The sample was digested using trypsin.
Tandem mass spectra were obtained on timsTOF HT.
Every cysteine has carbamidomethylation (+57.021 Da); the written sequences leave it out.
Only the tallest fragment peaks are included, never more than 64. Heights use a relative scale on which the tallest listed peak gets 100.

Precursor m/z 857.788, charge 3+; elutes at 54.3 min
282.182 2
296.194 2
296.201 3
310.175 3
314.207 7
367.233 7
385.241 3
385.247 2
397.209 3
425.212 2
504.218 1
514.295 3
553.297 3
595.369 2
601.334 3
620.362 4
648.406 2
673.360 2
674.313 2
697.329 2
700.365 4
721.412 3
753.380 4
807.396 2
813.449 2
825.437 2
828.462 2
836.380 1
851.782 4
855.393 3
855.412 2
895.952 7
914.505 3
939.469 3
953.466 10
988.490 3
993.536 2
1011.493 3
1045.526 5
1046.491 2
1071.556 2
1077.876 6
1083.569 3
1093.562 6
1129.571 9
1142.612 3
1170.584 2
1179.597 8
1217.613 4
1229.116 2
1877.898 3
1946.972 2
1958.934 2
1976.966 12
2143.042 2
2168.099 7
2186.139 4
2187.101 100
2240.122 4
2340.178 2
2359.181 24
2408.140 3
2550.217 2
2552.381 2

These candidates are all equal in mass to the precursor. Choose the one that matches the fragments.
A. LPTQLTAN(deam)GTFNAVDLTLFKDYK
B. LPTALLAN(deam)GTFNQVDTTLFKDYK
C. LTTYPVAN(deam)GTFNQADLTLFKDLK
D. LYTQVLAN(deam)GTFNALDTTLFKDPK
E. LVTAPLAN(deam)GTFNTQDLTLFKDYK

E - LVTAPLAN(deam)GTFNTQDLTLFKDYK. Matched b and y ion counts: 7 for A, 5 for B, 0 for C, 0 for D and 16 for E.

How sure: firm, 98%
Fragment annotation:
ion	m/z
y2	310.175
y4	553.297
y5	700.365
y6	813.449
y7	914.505
y8^2	514.295
y9	1142.612
y15^2	895.952
y16^2	953.466
y17	1976.966
y18^2	1045.526
y19	2187.101
y20^2	1129.571
y20^3	753.380
y21	2359.181
b3	314.207
b4	385.247
y17-H2O	1958.934
y20-H2O	2240.122
b3-H2O	296.194
b4-H2O	367.233
b7-H2O	648.406
precursor-H2O^3	851.782
int(APL)	282.182
int(PLAN(deam))	397.209